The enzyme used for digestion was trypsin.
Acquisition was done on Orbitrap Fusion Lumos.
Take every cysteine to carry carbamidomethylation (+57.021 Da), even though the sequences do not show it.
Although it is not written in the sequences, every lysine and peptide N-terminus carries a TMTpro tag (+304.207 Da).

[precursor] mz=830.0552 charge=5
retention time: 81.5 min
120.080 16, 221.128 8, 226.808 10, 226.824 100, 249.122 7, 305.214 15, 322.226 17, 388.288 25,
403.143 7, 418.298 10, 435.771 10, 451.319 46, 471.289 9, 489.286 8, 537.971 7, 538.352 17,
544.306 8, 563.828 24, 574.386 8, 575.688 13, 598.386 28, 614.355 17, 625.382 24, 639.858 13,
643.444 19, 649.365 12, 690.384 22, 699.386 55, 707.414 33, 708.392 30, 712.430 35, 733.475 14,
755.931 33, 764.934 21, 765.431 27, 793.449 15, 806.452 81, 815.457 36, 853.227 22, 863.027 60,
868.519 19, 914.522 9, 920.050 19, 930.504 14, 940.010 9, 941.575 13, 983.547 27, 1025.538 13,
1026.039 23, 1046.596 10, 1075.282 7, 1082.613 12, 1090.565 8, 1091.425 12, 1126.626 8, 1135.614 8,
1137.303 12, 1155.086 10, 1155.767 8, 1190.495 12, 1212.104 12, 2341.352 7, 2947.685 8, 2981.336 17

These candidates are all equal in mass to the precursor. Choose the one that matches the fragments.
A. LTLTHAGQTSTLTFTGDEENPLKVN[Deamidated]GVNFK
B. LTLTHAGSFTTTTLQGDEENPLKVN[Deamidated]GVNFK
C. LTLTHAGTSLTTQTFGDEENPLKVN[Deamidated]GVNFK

A - LTLTHAGQTSTLTFTGDEENPLKVN[Deamidated]GVNFK. b and y ion matches: 20 for A, 15 for B and 16 for C.

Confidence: firm, 99%
Assignments: 120.080 (immonium F) | 221.128 (internal TF-CO) | 249.122 (internal TF) | 305.214 (tag ion) | 403.143 (internal TGDE) | 418.298 (b1) | 435.771 (b5++) | 451.319 (y1) | 471.289 (b6++) | 563.828 (b8++) | 575.688 (y10+++) | 598.386 (y2) | 614.355 (b9++) | 643.444 (internal PLK) | 699.386 (b11-H2O++) | 708.392 (b11++) | 712.430 (y3) | 733.475 (b4) | 755.931 (b12-H2O++) | 764.934 (b12++) | 765.431 (b12++ isotope) | 806.452 (b13-H2O++) | 815.457 (b13++) | 863.027 (y10++) | 868.519 (y5) | 920.050 (y11++) | 930.504 (b15-H2O++) | 941.575 (b6) | 983.547 (y6) | 1025.538 (b17++) | 1026.039 (b17++ isotope) | 1082.613 (y7)